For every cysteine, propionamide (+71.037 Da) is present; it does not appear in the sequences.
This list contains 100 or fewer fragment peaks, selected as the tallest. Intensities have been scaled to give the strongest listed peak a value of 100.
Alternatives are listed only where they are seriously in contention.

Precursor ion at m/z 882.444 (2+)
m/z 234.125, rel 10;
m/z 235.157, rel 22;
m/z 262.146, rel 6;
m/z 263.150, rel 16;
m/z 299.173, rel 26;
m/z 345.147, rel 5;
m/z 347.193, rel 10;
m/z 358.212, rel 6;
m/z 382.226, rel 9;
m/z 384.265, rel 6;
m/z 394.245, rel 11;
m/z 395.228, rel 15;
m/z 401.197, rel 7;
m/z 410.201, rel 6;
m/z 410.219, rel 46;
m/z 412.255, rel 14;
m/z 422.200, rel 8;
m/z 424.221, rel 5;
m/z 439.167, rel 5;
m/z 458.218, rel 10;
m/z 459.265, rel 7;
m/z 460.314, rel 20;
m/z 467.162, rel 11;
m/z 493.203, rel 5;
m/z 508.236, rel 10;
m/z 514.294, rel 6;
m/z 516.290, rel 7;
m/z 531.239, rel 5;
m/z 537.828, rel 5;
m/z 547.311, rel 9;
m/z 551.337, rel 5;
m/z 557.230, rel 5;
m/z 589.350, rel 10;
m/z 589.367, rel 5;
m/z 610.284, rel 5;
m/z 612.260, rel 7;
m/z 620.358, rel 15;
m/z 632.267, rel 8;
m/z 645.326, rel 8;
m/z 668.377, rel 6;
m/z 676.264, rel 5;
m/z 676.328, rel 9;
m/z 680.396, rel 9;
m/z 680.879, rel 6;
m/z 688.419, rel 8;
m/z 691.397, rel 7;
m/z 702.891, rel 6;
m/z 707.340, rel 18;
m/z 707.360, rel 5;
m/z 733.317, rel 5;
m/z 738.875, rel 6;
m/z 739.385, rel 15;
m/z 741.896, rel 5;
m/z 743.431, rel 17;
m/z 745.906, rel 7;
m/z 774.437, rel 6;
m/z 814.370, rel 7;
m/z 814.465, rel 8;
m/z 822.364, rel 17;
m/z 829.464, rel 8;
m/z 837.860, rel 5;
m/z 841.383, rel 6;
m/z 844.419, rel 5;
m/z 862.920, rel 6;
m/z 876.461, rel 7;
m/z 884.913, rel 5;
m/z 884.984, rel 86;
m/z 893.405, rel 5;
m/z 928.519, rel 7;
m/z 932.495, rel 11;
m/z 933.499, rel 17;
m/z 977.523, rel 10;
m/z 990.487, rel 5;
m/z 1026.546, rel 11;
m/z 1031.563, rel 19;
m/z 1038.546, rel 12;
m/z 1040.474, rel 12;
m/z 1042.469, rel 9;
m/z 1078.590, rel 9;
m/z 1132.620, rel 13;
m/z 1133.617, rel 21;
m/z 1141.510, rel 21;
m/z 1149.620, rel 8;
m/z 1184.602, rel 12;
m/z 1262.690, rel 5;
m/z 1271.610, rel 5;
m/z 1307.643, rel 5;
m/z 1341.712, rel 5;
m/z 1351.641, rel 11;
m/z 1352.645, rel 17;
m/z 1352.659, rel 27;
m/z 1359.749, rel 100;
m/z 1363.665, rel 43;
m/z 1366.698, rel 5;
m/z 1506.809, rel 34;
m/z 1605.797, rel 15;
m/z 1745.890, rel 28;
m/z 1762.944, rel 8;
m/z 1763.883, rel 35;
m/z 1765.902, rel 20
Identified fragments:
ion	m/z
y4	460.314
y5 +E	589.350
y6 +V	688.419
y8 +DE	932.495
y9 +V	1031.563
y9^2	516.290
y10 +T	1132.620
y12 +GC	1363.665
y13^2 +L	738.875
y14 +E	1605.797
b4	401.197
b5 +G	458.218
b6 +C	632.267
b7 +T	733.317
y11-17^2	645.326
b8-18	814.370
Leading candidate: SAELGCTVDEVESLIK
How sure: 99%
Lower-ranked matches: none in contention
Modifications: only the fixed ones; Molecular formula: C74H126N18O29S; Calculated monoisotopic mass: 1762.8659 Da; Backbone bonds with an ion: 10 of 15; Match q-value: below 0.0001; Source protein: Spectrin beta chain, non-erythrocytic 2 (SPTBN2, O15020); Protein positions: 2038-2053; Taxon: Homo sapiens; Measured neutral mass: 1762.873 Da

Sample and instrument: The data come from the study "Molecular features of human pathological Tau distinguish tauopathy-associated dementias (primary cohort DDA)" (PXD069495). The sample originates from Homo sapiens. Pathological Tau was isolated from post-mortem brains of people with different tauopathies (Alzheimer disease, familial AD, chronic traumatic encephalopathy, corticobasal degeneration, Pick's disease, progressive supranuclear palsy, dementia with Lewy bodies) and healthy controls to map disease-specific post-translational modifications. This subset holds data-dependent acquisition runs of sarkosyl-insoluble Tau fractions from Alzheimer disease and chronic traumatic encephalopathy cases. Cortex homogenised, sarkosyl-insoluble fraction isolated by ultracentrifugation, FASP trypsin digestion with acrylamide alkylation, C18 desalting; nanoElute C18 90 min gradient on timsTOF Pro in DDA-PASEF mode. Sample conditions: material: cerebral cortex; clinical group: Alzheimer disease; extract: sarkosyl-insoluble fraction. Proteins were proteolysed with trypsin. Source instrument: timsTOF Pro.